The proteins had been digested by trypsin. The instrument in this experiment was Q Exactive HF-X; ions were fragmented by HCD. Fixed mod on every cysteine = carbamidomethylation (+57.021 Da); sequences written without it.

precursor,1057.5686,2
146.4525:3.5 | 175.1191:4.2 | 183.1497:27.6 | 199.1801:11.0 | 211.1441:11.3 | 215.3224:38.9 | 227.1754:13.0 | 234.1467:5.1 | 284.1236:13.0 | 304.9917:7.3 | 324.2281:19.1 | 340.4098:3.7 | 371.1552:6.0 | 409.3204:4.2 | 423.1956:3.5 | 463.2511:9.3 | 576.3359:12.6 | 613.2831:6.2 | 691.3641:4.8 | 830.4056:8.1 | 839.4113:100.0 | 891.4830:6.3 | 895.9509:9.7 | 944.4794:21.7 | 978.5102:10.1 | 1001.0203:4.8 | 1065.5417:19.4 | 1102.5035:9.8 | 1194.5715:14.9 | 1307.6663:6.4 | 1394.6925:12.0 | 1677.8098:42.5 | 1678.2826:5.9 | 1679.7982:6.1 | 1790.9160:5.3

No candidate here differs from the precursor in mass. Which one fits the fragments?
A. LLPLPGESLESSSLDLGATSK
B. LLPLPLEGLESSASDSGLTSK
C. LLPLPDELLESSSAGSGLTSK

Option A.

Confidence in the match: very high
Matched peaks: 183.1497 is LP-CO internal, 199.1801 is a2, 211.1441 is LP internal, 227.1754 is b2, 234.1467 is y2, 284.1236 is PGE internal, 324.2281 is b3, 371.1552 is PGES internal, 463.2511 is y5, 576.3359 is y6, 613.2831 is PGESLE internal, 691.3641 is y7, 830.4056 is y17-H2O²⁺, 839.4113 is y17²⁺, 891.4830 is y9, 895.9509 is y18²⁺, 944.4794 is y19²⁺, 978.5102 is y10, 1001.0203 is y20²⁺, 1065.5417 is y11, 1194.5715 is y12, 1307.6663 is y13, 1394.6925 is y14, 1677.8098 is y17, 1790.9160 is y18